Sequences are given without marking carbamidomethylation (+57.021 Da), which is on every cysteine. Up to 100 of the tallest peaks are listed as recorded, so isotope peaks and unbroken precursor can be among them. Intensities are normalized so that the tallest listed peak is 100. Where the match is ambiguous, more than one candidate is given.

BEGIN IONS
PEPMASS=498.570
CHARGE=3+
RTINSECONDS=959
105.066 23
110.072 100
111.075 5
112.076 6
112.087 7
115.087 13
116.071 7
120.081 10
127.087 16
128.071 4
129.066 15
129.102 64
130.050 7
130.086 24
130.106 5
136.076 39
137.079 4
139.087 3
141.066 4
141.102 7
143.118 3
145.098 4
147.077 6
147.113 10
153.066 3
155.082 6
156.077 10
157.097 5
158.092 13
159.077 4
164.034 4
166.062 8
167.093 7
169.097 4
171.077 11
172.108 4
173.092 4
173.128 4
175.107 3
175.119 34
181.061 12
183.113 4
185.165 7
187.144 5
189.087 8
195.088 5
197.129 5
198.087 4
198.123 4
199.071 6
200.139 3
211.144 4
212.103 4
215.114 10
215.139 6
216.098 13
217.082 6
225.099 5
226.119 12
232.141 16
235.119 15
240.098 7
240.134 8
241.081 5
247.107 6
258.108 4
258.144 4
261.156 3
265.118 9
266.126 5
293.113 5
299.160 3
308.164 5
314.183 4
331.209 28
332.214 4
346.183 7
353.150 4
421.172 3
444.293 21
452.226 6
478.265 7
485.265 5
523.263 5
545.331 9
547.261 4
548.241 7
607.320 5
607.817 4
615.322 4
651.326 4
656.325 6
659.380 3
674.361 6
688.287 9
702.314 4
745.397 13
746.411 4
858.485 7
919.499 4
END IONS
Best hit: TNDR[Deamidated]AEM[Oxidation]NTLVGR
Confidence: 75%
Also possible: TN[Deamidated]DRAEM[Oxidation]NTLVGR [10%]
Same sequence; the site is what is uncertain.
Annotated peaks for the leading candidate: 175.119 y1; 331.209 y3; 444.293 y4; 232.141 y2; 216.098 b2; 158.092 y1-NH3; 215.114 y2-NH3; 688.287 b6; 112.087 imm. R-NH3; 199.071 b2-NH3; 314.183 y3-NH3; 198.087 b2-H2O; 332.214 y3 iso1; 659.380 y6

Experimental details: Protease: trypsin. Spectra were acquired by HCD fragmentation.